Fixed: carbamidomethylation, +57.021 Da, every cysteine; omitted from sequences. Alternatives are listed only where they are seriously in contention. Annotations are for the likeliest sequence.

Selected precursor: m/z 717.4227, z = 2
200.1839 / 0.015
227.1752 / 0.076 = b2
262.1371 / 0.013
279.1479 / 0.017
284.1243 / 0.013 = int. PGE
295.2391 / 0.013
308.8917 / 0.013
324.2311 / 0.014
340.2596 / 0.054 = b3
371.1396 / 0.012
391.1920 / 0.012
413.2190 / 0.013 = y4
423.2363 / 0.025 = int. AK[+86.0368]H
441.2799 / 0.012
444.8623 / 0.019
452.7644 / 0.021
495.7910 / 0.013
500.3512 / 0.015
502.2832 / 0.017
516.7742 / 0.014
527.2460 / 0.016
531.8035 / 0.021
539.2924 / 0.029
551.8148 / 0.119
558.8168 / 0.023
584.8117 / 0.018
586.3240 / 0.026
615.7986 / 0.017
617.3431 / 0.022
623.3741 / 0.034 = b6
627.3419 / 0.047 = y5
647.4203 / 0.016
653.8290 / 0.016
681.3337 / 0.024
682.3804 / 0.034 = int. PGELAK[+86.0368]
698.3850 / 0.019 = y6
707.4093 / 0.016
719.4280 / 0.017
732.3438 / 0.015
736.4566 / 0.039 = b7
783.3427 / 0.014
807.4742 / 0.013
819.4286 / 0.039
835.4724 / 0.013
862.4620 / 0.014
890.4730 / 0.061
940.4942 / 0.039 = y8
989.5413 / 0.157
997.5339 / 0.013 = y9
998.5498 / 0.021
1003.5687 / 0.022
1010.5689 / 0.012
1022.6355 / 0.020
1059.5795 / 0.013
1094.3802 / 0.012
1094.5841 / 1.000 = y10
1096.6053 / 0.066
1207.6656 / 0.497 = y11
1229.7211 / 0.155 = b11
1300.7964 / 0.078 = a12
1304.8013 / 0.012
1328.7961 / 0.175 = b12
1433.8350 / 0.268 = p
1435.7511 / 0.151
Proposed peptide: LLLPGELAK[+86.0368]HAVS, probable, 90%
Precursor error: +1.3 ppm | Share of listed intensity explained: 67% | Measured neutral mass: 1432.831 Da | Order not shown by the fragments: H10-A11

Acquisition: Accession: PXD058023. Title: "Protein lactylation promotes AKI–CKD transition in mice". The sample was taken from Mus musculus. Recorded for this sample: material: kidney. Proteolysis was carried out with trypsin. The experiment used timsTOF Pro as its mass spectrometer. These are deconvoluted peaks, so an ion of higher charge, the precursor included, can appear at its 1+ m/z.